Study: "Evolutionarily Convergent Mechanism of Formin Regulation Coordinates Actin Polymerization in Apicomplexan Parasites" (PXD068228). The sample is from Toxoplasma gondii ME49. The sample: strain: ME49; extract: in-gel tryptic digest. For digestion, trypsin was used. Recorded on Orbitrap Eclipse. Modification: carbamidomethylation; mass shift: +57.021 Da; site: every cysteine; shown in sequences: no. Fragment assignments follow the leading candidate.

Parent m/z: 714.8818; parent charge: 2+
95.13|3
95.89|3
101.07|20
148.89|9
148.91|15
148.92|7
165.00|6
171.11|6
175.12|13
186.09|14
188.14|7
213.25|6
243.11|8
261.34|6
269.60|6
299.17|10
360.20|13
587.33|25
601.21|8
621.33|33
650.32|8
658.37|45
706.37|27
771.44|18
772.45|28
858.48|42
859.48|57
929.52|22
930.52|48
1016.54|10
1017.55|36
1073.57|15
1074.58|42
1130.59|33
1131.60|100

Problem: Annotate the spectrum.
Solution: y1 (175.12), y3 (360.20), y5 (587.33), y6 (658.37), y7 (771.44), y8 (858.48), y9 (929.52), y10 (1016.54), y11 (1073.57), y12 (1130.59), b2 (171.11), b3 (299.17), y13-NH3++ (621.33), prec-NH3++ (706.37), int(GQ) (186.09), int(GQG) (243.11), Q immonium (101.07)

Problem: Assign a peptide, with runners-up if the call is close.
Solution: LGQGGSASLANINAR, 0.99

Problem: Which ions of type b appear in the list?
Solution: b2 and b3.